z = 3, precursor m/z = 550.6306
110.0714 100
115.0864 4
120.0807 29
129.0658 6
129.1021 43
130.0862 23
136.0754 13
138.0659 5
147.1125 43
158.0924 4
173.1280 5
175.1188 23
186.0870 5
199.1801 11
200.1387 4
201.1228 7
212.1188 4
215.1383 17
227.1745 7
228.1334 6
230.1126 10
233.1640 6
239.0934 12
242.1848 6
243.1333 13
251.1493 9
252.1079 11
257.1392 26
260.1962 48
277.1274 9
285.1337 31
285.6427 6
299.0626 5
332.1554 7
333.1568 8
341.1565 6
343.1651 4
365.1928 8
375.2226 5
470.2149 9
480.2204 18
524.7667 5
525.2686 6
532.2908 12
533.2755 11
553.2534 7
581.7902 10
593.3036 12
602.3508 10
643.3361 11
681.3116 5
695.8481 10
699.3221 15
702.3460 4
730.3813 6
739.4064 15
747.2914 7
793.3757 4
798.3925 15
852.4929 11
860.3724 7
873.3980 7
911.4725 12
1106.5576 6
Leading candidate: HFGQTQVLHNIDLK
Estimated confidence: firm, 99%
Mods: none; Formula: C74H116N22O21; Calculated monoisotopic mass: 1648.8685 Da; Error: +0.9 ppm; Precursor neutral mass: 1648.870 Da
Fragment assignments:
110.0714 100 imm. H
115.0864 4 unknown
120.0807 29 imm. F
129.0658 6 unknown
129.1021 43 y1-H2O
130.0862 23 y1-NH3
136.0754 13 unknown
138.0659 5 unknown
147.1125 43 y1
158.0924 4 internal GQ-CO
173.1280 5 unknown
175.1188 23 unknown
186.0870 5 internal GQ
199.1801 11 unknown
200.1387 4 internal QV-CO
201.1228 7 unknown
212.1188 4 unknown
215.1383 17 unknown
227.1745 7 unknown
228.1334 6 internal QV
230.1126 10 internal QT
233.1640 6 unknown
239.0934 12 unknown
242.1848 6 y2-H2O
243.1333 13 unknown
251.1493 9 internal LH
252.1079 11 internal HN
257.1392 26 a2
260.1962 48 y2
277.1274 9 b5-H2O(2+)
285.1337 31 b2
285.6427 6 unknown
299.0626 5 unknown
332.1554 7 unknown
333.1568 8 internal FGQ
341.1565 6 b6-H2O(2+)
343.1651 4 unknown
365.1928 8 internal LHN
375.2226 5 y3
470.2149 9 b4
480.2204 18 internal HNID
524.7667 5 b9(2+)
525.2686 6 b9(2+) 13C
532.2908 12 unknown
533.2755 11 unknown
553.2534 7 b5-H2O
581.7902 10 b10(2+)
593.3036 12 unknown
602.3508 10 y5
643.3361 11 unknown
681.3116 5 b6-H2O
695.8481 10 b12(2+)
699.3221 15 b6
702.3460 4 unknown
730.3813 6 unknown
739.4064 15 y6
747.2914 7 unknown
793.3757 4 unknown
798.3925 15 b7
852.4929 11 y7
860.3724 7 unknown
873.3980 7 unknown
911.4725 12 b8
1106.5576 6 unknown

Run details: Protease used: trypsin. Instrument: Q Exactive; fragmentation: HCD.